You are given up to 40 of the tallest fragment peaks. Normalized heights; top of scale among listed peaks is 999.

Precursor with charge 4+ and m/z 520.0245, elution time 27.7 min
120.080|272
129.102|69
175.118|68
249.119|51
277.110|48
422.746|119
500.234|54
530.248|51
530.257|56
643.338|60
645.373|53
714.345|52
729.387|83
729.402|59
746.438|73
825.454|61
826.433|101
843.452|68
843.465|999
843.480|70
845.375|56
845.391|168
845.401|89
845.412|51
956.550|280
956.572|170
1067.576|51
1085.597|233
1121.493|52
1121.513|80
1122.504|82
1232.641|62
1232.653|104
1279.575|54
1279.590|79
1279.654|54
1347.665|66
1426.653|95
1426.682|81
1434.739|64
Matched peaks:
175.118 y1 +R
645.373 y5
746.438 y6 +T
843.480 y7 +P
956.572 y8 +I
1085.597 y9 +E
1232.653 y10 +F
1434.739 y12 +SD
530.257 b5
643.338 b6 +I
845.401 b8 +SD
1121.513 b10 +FE
729.402 y6-NH3
825.454 y7-H2O
1067.576 y9-H2O
500.234 int PSISD
120.080 F immonium
Best hit: FPTPSISDFEIPTSNIRR (0.99)
Mods: none
Chemical formula: C93H145N25O29
Calculated monoisotopic mass: 2076.0640 Da
Mass error: +2.4 ppm
Bonds covered: 9 of 17
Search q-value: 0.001
Protein match: T-lymphocyte activation antigen CD80 (CD80, P33681)
Residues: 142-159
Neutral mass: 2076.069 Da

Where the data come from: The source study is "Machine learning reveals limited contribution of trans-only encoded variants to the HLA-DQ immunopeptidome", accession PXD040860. Taxonomy: Homo sapiens. Recorded for this sample: run type: fraction series; strain: IHW09061; material: HLA-homozygous B lymphoblastoid cells; medium: RPMI with 15% fetal bovine serum and sodium pyruvate; extract: HLA-DQ-bound peptides (SPVL3 antibody affinity eluate); fraction: RP-HPLC fraction 24. Protease treatment was omitted before the peptides were measured. The instrument was TripleTOF 5600.